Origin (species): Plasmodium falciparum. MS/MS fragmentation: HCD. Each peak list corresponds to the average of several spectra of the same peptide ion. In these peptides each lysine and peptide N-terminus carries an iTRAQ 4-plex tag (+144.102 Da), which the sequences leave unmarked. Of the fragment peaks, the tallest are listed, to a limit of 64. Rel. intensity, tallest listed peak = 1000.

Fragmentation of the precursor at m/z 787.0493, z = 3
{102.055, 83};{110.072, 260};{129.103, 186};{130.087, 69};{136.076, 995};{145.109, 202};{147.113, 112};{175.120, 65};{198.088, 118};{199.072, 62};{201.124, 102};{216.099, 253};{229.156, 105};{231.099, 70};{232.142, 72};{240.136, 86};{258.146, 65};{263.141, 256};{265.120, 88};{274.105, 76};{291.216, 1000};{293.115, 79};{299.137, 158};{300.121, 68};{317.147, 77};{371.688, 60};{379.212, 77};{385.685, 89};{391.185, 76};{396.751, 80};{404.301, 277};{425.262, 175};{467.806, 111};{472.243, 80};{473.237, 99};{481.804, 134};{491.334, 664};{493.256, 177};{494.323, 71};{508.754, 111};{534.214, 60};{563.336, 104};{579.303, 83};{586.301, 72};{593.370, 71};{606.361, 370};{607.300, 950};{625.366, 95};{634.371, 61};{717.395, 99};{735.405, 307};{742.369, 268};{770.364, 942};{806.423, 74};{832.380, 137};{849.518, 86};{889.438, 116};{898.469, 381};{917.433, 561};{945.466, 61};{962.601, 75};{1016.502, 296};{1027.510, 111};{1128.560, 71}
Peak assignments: 291.216 y1, 404.301 y2, 491.334 y3, 606.361 y4, 735.405 y5, 898.469 y6, 1027.510 y7, 1128.560 y8, 232.142 b1, 379.212 b2, 493.256 b3, 607.300 b4, 770.364 b5, 917.433 b6, 1016.502 b7, 717.395 y5-H2O, 579.303 a4, 742.369 a5, 889.438 a6, 198.088 int TN-H2O, 201.124 int VT, 216.099 int TN, 231.099 int TE, 265.120 int EY-CO, 293.115 int EY, 299.137 int TNT-H2O, 317.147 int TNT, 102.055 immonium E, 136.076 immonium Y, 145.109 intact tag
Sequence: SFNNYFVTNTEYEDSLK
Probability correct: 0.99
Next best: nothing close
Modifications: only the fixed ones | Elemental formula: C101[13C]6H155N23[15N]2O35 | Backbone bonds with an ion: 15 of 16